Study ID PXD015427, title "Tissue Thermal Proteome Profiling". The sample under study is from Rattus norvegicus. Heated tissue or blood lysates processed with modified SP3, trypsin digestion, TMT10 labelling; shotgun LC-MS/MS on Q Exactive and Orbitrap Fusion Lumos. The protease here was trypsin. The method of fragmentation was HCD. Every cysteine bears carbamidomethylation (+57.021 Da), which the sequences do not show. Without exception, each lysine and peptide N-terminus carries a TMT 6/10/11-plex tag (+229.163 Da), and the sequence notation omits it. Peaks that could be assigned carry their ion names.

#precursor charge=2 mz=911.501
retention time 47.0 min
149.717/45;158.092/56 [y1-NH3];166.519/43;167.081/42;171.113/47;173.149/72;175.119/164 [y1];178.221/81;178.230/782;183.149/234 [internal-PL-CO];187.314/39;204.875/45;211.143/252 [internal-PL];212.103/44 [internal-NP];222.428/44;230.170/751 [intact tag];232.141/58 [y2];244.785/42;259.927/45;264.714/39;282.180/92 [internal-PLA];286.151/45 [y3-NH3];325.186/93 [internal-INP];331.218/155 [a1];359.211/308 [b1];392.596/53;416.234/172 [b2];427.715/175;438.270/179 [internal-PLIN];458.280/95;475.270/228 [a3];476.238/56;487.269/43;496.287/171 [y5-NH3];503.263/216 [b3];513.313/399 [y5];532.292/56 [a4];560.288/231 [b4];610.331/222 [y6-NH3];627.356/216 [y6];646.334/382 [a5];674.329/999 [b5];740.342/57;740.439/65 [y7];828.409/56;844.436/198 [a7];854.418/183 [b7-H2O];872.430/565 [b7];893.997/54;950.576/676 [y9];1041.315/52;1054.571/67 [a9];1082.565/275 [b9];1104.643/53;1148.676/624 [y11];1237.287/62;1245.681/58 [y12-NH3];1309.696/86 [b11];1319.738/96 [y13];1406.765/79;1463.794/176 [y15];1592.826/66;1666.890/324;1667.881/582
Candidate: EGSGNPTPLINPLAGR
Certainty: 99%
PTMs: only the fixed ones
Chemical formula: C76[13C]4H133N22[15N]O25
Calculated monoisotopic mass: 1820.9948 Da
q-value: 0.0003
Measured neutral mass: 1820.987 Da